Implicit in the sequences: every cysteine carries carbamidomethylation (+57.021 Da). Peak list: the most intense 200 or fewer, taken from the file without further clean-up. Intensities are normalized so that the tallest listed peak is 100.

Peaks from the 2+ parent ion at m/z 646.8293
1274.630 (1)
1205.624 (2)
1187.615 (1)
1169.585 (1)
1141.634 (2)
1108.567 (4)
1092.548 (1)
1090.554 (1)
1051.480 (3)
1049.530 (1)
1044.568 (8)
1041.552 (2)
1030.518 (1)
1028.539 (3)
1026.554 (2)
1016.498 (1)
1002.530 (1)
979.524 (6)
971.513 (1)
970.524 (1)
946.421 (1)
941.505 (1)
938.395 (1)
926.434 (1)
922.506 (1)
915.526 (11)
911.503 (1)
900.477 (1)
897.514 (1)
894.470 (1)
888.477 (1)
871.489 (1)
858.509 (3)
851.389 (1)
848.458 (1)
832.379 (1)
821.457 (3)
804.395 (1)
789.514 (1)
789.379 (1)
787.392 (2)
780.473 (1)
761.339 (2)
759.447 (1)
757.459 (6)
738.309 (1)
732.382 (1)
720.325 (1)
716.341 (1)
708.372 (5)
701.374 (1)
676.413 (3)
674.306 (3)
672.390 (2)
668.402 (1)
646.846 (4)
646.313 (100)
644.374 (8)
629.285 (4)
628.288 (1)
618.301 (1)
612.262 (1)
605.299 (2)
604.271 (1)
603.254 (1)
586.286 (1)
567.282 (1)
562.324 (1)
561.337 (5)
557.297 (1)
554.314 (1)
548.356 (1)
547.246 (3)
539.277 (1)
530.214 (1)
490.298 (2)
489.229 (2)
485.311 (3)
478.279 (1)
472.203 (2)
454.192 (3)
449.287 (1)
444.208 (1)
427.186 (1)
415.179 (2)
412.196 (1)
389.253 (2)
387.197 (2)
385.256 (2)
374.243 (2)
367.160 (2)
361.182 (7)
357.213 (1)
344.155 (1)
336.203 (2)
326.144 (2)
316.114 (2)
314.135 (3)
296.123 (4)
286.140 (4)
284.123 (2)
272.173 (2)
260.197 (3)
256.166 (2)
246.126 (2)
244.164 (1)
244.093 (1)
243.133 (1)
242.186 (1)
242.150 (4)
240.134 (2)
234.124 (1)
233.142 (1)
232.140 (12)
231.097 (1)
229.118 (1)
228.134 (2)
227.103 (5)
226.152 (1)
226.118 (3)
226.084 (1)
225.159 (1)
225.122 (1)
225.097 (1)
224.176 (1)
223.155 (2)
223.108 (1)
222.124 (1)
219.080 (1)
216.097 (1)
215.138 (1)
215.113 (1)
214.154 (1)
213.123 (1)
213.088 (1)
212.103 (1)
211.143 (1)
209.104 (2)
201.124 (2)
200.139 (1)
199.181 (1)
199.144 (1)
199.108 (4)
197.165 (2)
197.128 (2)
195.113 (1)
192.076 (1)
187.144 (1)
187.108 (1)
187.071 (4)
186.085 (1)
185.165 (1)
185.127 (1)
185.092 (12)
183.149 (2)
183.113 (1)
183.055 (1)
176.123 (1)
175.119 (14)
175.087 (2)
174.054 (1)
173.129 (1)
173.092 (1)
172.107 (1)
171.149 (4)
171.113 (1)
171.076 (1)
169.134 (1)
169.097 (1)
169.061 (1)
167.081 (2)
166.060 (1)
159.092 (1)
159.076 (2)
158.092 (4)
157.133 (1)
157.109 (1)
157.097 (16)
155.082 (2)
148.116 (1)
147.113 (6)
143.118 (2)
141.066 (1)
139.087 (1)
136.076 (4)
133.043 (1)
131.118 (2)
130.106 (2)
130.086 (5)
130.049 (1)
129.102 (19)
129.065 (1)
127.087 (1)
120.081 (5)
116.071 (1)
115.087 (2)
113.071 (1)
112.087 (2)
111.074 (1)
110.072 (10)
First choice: SPEGTIM(ox)ATLTR
How sure: 99%
Alternatives: none
Modifications: oxidation on M7
Mass error: -0.1 ppm
Bonds covered: 10 of 11
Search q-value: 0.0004
Order taken from the database: L10-T11
Peak identities: 175.12 is y1+, 389.25 is y3+, 490.30 is y4+, 561.34 is y5+, 708.37 is y6+, 821.46 is y7+, 922.51 is y8+, 979.52 is y9+, 1108.57 is y10+, 1205.62 is y11+, 185.09 is b2+, 314.14 is b3+, 472.20 is b5+, 157.11 is y1-H2O+, 158.09 is y1-NH3+, 644.37 is y6-CH4SO+, 757.46 is y7-CH4SO+, 858.51 is y8-CH4SO+, 915.53 is y9-CH4SO+, 1044.57 is y10-CH4SO+, 1090.55 is y10-H2O+, 1187.62 is y11-H2O+, 167.08 is b2-H2O+, 296.12 is b3-H2O+, 454.19 is b5-H2O+, 567.28 is b6-H2O+, 157.10 is a2+, 286.14 is a3+, 444.21 is a5+, 284.12 is internal-PEG, 112.09 is imm R-NH3, 176.12 is y1+ isotope

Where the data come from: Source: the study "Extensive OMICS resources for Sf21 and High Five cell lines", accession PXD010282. The study covers Spodoptera frugiperda and Trichoplusia ni. Experimental condition: strain: Sf21; material: cells; extract: tryptic peptides, high pH reversed-phase prefractionated; method: MaxQuant Andromeda peak list, HCD FTMS. The peptides result from digestion with trypsin. Fragment peaks have been charge-reduced to 1+ wherever their charge could be determined.